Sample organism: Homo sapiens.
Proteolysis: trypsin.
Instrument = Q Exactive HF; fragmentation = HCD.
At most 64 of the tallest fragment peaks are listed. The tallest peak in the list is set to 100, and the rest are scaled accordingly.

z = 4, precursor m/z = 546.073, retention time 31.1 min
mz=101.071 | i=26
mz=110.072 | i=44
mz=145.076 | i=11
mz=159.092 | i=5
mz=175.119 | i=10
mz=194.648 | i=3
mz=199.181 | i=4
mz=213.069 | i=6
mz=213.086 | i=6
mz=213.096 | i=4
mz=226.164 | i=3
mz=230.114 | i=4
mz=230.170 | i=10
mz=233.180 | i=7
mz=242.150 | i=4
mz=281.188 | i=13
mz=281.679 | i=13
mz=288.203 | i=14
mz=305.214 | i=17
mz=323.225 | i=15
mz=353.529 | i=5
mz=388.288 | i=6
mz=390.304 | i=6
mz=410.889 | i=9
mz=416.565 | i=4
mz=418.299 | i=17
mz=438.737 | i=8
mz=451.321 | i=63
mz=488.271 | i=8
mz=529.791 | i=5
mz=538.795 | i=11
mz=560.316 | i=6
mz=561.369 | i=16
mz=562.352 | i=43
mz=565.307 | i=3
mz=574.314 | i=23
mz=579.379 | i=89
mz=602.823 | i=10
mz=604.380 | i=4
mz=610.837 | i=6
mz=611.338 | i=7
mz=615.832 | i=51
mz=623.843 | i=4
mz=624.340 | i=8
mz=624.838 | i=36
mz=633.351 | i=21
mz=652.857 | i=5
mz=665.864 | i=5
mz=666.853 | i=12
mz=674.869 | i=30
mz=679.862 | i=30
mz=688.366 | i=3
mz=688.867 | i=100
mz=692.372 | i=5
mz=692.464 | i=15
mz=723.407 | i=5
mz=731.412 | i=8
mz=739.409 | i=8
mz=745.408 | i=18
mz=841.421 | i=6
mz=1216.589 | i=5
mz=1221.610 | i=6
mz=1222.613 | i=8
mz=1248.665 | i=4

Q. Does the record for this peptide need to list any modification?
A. Yes. Modification(s): a TMTpro tag on the N-terminus and a TMTpro tag on K13.

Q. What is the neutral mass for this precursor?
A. Mass (neutral) 2180.263 Da, computed as (m/z − 1.00728) × 4.

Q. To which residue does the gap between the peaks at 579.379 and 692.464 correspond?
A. The distance between the peaks is 113.085, which fits the residue mass of leucine or isoleucine (L/I), 113.084.

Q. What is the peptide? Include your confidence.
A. [TMTpro]-YRDHVTATQLIQK[TMTpro], 0.99

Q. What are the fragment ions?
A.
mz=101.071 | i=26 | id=imm(Q)
mz=110.072 | i=44 | id=imm(H)
mz=145.076 | i=11 | id=unknown
mz=159.092 | i=5 | id=unknown
mz=175.119 | i=10 | id=unknown
mz=194.648 | i=3 | id=unknown
mz=199.181 | i=4 | id=unknown
mz=213.069 | i=6 | id=unknown
mz=213.086 | i=6 | id=unknown
mz=213.096 | i=4 | id=unknown
mz=226.164 | i=3 | id=y1^2
mz=230.114 | i=4 | id=int(TQ)
mz=230.170 | i=10 | id=unknown
mz=233.180 | i=7 | id=unknown
mz=242.150 | i=4 | id=int(QL)
mz=281.188 | i=13 | id=unknown
mz=281.679 | i=13 | id=y2-17^2
mz=288.203 | i=14 | id=unknown
mz=305.214 | i=17 | id=intact tag
mz=323.225 | i=15 | id=unknown
mz=353.529 | i=5 | id=unknown
mz=388.288 | i=6 | id=unknown
mz=390.304 | i=6 | id=unknown
mz=410.889 | i=9 | id=unknown
mz=416.565 | i=4 | id=unknown
mz=418.299 | i=17 | id=unknown
mz=438.737 | i=8 | id=b4^2
mz=451.321 | i=63 | id=y1
mz=488.271 | i=8 | id=b5^2
mz=529.791 | i=5 | id=b6-18^2
mz=538.795 | i=11 | id=b6^2
mz=560.316 | i=6 | id=unknown
mz=561.369 | i=16 | id=y2-18
mz=562.352 | i=43 | id=y2-17
mz=565.307 | i=3 | id=b7-18^2
mz=574.314 | i=23 | id=b7^2
mz=579.379 | i=89 | id=y2
mz=602.823 | i=10 | id=unknown
mz=604.380 | i=4 | id=unknown
mz=610.837 | i=6 | id=unknown
mz=611.338 | i=7 | id=unknown
mz=615.832 | i=51 | id=b8-18^2
mz=623.843 | i=4 | id=unknown
mz=624.340 | i=8 | id=unknown
mz=624.838 | i=36 | id=b8^2
mz=633.351 | i=21 | id=unknown
mz=652.857 | i=5 | id=unknown
mz=665.864 | i=5 | id=unknown
mz=666.853 | i=12 | id=unknown
mz=674.869 | i=30 | id=unknown
mz=679.862 | i=30 | id=b9-18^2
mz=688.366 | i=3 | id=unknown
mz=688.867 | i=100 | id=b9^2
mz=692.372 | i=5 | id=unknown
mz=692.464 | i=15 | id=y3
mz=723.407 | i=5 | id=unknown
mz=731.412 | i=8 | id=unknown
mz=739.409 | i=8 | id=b3
mz=745.408 | i=18 | id=b10^2
mz=841.421 | i=6 | id=unknown
mz=1216.589 | i=5 | id=unknown
mz=1221.610 | i=6 | id=unknown
mz=1222.613 | i=8 | id=unknown
mz=1248.665 | i=4 | id=b8

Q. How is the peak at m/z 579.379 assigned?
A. m/z 579.379 is assigned as y2, that is, the last 2 residues (QK), charge 1+.

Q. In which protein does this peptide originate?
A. Lipopolysaccharide-responsive and beige-like anchor protein (LRBA, P50851), residues 1944 to 1956.

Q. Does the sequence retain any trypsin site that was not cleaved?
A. 1, C-terminal to R2.

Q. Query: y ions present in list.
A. y1, y2 and y3.